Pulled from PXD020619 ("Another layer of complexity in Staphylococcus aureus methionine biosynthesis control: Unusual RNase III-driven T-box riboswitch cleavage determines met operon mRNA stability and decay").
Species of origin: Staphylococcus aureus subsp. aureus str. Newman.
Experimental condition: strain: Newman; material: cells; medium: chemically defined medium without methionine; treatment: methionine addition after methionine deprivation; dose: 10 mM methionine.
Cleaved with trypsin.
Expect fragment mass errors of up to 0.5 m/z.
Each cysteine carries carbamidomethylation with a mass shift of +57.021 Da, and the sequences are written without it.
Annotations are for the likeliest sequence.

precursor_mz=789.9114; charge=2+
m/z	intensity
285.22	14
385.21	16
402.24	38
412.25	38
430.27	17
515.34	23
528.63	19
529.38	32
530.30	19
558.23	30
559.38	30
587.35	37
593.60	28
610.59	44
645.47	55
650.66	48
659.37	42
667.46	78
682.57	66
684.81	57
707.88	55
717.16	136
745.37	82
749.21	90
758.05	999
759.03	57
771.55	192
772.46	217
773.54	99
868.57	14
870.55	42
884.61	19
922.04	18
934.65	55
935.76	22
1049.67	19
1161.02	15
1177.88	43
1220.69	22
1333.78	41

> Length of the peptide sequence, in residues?
14 residues in total.

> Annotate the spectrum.
y6 at 659.37 | y8 at 934.65 | y10 at 1177.88 | y12 2+ at 682.57 | b4 at 402.24 | b6 at 645.47 | b11 at 1220.69 | b12 at 1333.78 | b12 2+ at 667.46 | b13 2+ at 717.16 | b4-NH3 at 385.21 | a7 at 745.37 | y8 isotope at 935.76

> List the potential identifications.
{"SKADQDKM[+15.9949]TQALVK": "confident, 99%"}

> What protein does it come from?
Elongation factor G (fusA, A6QEJ9), residues 416 to 429.

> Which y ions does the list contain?
y6, y8, y10 and y12.